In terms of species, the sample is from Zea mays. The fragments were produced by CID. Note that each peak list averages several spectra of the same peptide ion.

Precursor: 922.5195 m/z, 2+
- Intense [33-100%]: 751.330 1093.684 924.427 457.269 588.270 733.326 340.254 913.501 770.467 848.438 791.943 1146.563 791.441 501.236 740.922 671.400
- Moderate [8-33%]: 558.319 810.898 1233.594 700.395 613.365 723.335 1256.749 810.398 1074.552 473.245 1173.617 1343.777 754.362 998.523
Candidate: VYTHSYPLIVLTPGGVK
Match confidence: 99%
Modifications: none | Formula: C88H138N20O23 | Bond coverage: 9 of 16 | Residues the ladder does not order: V1-Y2, P7-I9, P13-K17
Ion assignments: 457.269 [y5]; 473.245 [a4]; 501.236 [b4]; 558.319 [y6]; 588.270 [b5]; 671.400 [y7]; 723.335 [a6]; 733.326 [b6-H2O]; 740.922 [y14(2+)]; 751.330 [b6]; 770.467 [y8]; 791.441 [y15(2+)]; 791.943 [y15(2+)+i]; 913.501 [precursor-H2O(2+)]; 1074.552 [b9]; 1093.684 [y11]; 1173.617 [b10]; 1256.749 [y12]; 1343.777 [y13]